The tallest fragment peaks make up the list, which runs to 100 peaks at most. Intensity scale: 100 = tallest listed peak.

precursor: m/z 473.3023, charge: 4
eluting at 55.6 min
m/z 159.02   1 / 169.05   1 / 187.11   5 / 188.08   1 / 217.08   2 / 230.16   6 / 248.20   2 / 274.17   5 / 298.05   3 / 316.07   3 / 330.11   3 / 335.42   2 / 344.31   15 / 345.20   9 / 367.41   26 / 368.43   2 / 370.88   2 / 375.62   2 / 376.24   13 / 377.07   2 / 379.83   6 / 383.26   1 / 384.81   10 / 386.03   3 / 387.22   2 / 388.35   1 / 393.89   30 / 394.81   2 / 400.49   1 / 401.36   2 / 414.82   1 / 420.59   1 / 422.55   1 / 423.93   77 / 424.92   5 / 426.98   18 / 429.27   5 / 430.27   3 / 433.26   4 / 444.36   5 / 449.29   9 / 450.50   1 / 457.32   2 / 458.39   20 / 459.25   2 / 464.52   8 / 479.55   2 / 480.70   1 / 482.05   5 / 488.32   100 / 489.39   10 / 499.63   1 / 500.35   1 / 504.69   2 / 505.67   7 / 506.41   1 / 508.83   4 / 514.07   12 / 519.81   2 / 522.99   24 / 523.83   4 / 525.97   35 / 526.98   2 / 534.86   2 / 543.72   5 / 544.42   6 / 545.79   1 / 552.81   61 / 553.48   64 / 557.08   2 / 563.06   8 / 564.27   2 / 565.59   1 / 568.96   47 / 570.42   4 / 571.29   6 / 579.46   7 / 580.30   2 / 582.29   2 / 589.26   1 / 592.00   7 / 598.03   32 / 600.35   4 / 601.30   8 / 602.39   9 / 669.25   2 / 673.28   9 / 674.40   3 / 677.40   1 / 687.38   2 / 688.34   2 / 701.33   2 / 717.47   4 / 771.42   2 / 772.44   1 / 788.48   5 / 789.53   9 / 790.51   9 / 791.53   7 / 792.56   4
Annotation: y(1) +K[+229.1629] = 376.24, y(2)++ +K[+229.1629] = 367.41, y(3)++ +L = 423.93, y(5)++ +EE = 552.81, y(7)+++ +LK[+229.1629] = 525.97, y(8)+++ +E = 568.96, y(9)+++ +S = 598.03, b(2) +VS = 187.11, b(3) +E = 316.07, b(4) +L = 429.27, b(5)++ +K[+229.1629] = 393.89, b(6)++ +E = 458.39, b(7)++ +E = 522.99, b(5)-H2O++ = 384.81, b(6)-H2O++ = 449.29, b(7)-H2O++ = 514.07, y(6)+++ or y(4)++ = 488.32, y(1) M+1 = 377.07
Peptide call: VSELK[+229.1629]EELK[+229.1629]K[+229.1629]
Confidence: almost certain
Formula: C77[13C]12H155N16[15N]3O24; Calculated monoisotopic mass: 1889.1806 Da; Precursor error: -0.3 ppm; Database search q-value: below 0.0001; Protein match: Heterogeneous nuclear ribonucleoprotein U (HNRNPU, Q00839); Location: 13-22; Taxon: Homo sapiens; Observed mass: 1889.180 Da; Residues the ladder does not order: none

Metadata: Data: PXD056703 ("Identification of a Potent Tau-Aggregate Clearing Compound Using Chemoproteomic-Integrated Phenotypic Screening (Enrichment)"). Species: Homo sapiens. Chemoproteomic target identification for a tau-aggregate clearing compound: SH-SY5Y cells were treated with photoaffinity/alkyne probe compounds with or without excess competitor compound, and probe-labelled proteins were enriched and quantified by TMT multiplexing. The study aims to find the protein targets (e.g. ER thioredoxin-domain proteins) that mediate tau aggregate clearance. Conditions of this sample: strain: SH-SY5Y; material: cell lysate; extract: streptavidin enrichment of probe-labelled proteins. Proteins were cut into peptides with trypsin. Instrument used: Orbitrap Fusion Lumos. Fragmentation used: CID. MS2 resolution: low (0.5 m/z tolerance).